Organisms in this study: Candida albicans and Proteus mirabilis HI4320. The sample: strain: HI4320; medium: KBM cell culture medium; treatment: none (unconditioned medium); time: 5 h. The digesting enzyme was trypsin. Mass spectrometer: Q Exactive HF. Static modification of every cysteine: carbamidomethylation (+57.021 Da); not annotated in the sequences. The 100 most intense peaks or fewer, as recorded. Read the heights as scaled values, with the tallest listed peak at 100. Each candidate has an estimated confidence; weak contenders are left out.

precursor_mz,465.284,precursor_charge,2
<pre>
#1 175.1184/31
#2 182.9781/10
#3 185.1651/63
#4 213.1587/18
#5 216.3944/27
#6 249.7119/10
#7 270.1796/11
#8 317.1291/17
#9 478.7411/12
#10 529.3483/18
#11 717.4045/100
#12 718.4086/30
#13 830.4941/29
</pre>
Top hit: VLGMQLLR
Estimated confidence: 99%
Calculated mass: 928.5528 Da
Intensity explained: 84%
Backbone bonds with an ion: 5 of 7
Protein match: Lactoylglutathione lyase (gloA, B4EWM2)
Species: Proteus mirabilis
Measured neutral mass: 928.553 Da
Residues the ladder does not order: Q5-L7
Explained peaks: {"175.1184": "y1", "185.1651": "a2", "213.1587": "b2", "270.1796": "b3", "317.1291": "int(GMQ)", "529.3483": "y4", "717.4045": "y6", "718.4086": "y6 M+1", "830.4941": "y7"}